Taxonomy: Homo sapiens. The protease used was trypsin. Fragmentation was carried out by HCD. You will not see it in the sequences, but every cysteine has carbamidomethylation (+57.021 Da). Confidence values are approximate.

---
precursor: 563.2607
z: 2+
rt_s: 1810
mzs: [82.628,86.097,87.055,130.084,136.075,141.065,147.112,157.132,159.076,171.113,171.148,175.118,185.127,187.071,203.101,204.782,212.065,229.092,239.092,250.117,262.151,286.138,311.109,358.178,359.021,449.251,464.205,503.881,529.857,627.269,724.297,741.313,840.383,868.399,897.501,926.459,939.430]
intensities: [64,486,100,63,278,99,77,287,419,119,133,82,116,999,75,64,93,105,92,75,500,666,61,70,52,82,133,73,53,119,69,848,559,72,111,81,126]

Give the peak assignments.
y1 at 175.118, y2 at 262.151, y4 at 464.205, y5 at 627.269, y6 at 741.313, y7 at 840.383, b2 at 187.071, b3 at 286.138, a2 at 159.076, immonium N at 87.055, immonium Y at 136.075

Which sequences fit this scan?
  GEVVNYSDSR, almost certain, 99%